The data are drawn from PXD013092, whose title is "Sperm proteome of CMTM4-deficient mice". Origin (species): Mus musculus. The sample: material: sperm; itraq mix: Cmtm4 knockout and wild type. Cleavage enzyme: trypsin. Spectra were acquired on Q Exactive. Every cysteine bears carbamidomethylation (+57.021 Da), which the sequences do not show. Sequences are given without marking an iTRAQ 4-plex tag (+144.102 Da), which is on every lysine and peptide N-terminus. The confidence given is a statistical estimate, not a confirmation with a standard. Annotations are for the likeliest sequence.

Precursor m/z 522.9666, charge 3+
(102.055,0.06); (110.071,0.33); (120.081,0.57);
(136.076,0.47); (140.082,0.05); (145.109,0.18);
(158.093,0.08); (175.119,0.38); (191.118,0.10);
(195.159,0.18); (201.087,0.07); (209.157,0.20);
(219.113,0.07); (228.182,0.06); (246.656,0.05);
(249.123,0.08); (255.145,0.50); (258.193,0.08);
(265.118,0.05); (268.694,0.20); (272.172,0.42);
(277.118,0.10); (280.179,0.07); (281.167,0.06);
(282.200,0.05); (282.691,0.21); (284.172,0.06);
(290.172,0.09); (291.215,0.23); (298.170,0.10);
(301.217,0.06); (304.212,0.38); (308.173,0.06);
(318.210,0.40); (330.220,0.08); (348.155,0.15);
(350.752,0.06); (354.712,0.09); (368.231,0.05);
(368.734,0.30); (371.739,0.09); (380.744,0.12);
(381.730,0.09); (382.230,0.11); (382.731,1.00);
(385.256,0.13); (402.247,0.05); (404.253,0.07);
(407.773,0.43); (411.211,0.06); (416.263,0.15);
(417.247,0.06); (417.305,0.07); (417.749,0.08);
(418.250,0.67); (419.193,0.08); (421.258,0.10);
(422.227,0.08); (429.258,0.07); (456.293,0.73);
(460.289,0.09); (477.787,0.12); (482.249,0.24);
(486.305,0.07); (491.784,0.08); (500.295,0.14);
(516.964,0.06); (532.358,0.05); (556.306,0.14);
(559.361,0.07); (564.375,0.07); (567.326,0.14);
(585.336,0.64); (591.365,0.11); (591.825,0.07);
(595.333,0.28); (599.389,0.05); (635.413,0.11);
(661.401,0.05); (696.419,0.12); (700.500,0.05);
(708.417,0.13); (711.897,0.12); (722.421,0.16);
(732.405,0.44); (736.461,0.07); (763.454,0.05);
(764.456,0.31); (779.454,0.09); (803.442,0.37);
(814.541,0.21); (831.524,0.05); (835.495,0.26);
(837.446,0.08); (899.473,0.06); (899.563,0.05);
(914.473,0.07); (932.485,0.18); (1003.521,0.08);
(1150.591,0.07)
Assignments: y1 +R 175.119, y2 +P 272.172, y3 +I 385.256, y4 +A 456.293, y5 +E 585.336, y6 +F 732.405, y7 +A 803.442, y8 +E 932.485, y9 +A 1003.521, y10 +F 1150.591, b1 +K 417.305, b1²⁺ 209.157, b2 +F 564.375, b2²⁺ 282.691, b3 +A 635.413, b3²⁺ 318.210, b4 +E 764.456, b4²⁺ 382.731, b5 +A 835.495, b5²⁺ 418.250, b6²⁺ +F 491.784, b7²⁺ +E 556.306, b8²⁺ +A 591.825, y1-NH3 158.093, y2-NH3 255.145, y3-NH3 368.231, y5-H2O 567.326, y8-H2O 914.473, a4 736.461, parent-H2O³⁺ 516.964, FA-CO internal 191.118, AE internal 201.087, FA internal 219.113, FE-CO internal 249.123, FE internal 277.118, FAE internal 348.155, FAEA internal 419.193, immonium E 102.055, immonium F 120.081, intact tag 145.109
ID: KFAEAFEAIPR (high, 99%)
Modified residues: only the fixed ones; Molecular formula: C68[13C]6H115N17[15N]2O18; Calculated mass: 1565.8809 Da; Precursor error: -1.9 ppm; Cleavages seen: 10 of 10; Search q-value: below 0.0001; Precursor neutral mass: 1565.878 Da; Order not fixed by the main ion series: none